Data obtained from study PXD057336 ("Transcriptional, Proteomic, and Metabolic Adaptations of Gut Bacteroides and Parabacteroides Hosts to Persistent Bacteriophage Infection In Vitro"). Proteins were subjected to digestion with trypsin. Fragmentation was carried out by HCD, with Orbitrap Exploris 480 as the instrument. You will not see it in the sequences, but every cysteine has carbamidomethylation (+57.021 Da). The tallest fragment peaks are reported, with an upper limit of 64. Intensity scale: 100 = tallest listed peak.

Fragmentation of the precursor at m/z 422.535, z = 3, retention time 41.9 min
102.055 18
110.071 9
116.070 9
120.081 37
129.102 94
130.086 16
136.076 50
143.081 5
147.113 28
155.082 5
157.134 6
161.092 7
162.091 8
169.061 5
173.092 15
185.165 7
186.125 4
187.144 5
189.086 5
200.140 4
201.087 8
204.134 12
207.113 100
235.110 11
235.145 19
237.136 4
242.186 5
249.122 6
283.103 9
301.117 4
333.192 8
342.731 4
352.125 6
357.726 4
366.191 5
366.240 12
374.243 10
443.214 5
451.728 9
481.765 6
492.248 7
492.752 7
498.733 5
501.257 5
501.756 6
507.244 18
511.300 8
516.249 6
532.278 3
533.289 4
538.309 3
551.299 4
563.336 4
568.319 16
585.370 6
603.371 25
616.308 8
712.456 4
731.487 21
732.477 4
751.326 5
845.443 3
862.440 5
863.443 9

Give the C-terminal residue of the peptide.
Lysine, i.e. K.

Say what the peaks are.
147.113  y_1 +K
204.134  y_2 +G
374.243  y_4 +GL
511.300  y_5 +H
568.319  y_6 +G
366.191  y_7(2+) +Y
451.728  y_9(2+) +GN
516.249  y_10(2+) +E
235.110  b_2 +SF
129.102  y_1-H2O
130.086  y_1-NH3
186.125  y_2-H2O
551.299  y_6-NH3
443.214  y_9-NH3(2+)
507.244  y_10-H2O(2+)
207.113  a_2
102.055  Imm-E
110.071  Imm-H
120.081  Imm-F
136.076  Imm-Y

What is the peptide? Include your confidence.
  SFEGNYGHGLGK (prob. 99%)

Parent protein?
UPF0597 protein EAJ06_22580 (EAJ06_22580, A0A4Q5H1K4, Bacteroides intestinalis), residues 211 to 222; it is shared, with other genes numbering 6.

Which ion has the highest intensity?
The peak at m/z 207.113 is a_2: the first 2 residues (SF), charge 1+, minus CO.